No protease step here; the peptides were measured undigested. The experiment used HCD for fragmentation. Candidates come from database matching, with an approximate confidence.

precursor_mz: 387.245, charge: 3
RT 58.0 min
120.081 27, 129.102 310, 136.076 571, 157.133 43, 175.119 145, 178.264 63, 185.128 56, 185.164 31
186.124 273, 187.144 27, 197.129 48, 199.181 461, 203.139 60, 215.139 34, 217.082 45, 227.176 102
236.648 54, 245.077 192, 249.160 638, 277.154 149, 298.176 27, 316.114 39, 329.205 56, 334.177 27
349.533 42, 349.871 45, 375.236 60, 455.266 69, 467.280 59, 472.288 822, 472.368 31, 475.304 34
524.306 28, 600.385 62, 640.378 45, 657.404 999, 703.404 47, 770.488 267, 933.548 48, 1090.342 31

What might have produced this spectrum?
1) IIYIGKPSLR [0.99]

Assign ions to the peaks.
136.076 imm. Y | 175.119 y1+ | 186.124 internal GK | 199.181 a2+ | 227.176 b2+ | 236.648 y4++ | 249.160 internal IY-CO | 277.154 internal IY | 298.176 internal PSL | 329.205 y6++ | 334.177 internal YIG | 375.236 y3+ | 455.266 y4-NH3+ | 467.280 y8++ | 472.288 y4+ | 600.385 y5+ | 640.378 y6-NH3+ | 657.404 y6+ | 770.488 y7+ | 933.548 y8+

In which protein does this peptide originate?
Calcium uptake protein 2, mitochondrial (MICU2, Q8IYU8), residues 77 to 86.

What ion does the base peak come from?
m/z 657.404 represents y6+, namely the last 6 residues (GKPSLR), charge 1+.

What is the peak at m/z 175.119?
The m/z 175.119 peak is y1+, meaning the last residue (R), charge 1+.

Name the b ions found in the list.
b2.